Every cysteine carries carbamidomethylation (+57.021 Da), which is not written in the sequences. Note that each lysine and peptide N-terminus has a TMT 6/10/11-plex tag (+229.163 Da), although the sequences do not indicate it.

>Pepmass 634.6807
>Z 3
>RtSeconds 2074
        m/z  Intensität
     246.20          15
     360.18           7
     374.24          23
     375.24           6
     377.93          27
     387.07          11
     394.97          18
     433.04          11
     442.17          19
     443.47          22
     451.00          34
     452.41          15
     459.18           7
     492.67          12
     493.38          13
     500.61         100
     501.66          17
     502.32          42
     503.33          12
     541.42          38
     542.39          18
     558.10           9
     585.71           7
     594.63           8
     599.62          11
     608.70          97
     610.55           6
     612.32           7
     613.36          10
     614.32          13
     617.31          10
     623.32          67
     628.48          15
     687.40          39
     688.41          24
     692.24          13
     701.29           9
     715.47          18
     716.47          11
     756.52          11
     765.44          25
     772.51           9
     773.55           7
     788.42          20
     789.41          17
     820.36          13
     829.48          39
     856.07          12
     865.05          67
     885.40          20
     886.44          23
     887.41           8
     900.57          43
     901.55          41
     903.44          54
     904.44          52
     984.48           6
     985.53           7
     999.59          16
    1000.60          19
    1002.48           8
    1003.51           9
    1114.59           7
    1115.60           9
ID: VLVSSGQVDTGQQQAR
Estimated confidence: secure
Other contenders: -
Modifications: only the fixed ones | Formula: C76[13C]4H137N24[15N]O28 | Bond coverage: 11 of 15 | Protein: WD repeat-containing protein 62 (WDR62, O43379) | Order not fixed by the main ion series: V1-V3, G11-Q12, A15-R16
Peak identities:
m/z 246.20: y2
m/z 374.24: y3
m/z 375.24: y3 13C
m/z 394.97: y7++
m/z 451.00: b7++
m/z 452.41: y8++
m/z 500.61: b8++
m/z 502.32: y4
m/z 503.33: y4 13C
m/z 541.42: b3
m/z 542.39: b3 13C
m/z 558.10: b9++
m/z 594.63: y11++
m/z 608.70: b10++
m/z 610.55: b4-H2O
m/z 612.32: y5-H2O
m/z 613.36: y5-NH3
m/z 628.48: b4
m/z 687.40: y6
m/z 715.47: b5
m/z 772.51: b6
m/z 788.42: y7
m/z 885.40: y8-H2O
m/z 886.44: y8-NH3
m/z 887.41: y8-NH3 13C
m/z 900.57: b7
m/z 903.44: y8
m/z 984.48: y9-H2O
m/z 985.53: y9-NH3
m/z 999.59: b8
m/z 1002.48: y9
m/z 1114.59: b9

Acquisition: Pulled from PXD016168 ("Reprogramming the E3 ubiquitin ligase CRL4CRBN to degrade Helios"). The sample derives from Homo sapiens. Proteins were digested with trypsin. Mass spectrometer: Orbitrap Fusion Lumos. Fragmentation method: CID. Low-resolution MS/MS; allow 0.5 m/z on fragment masses.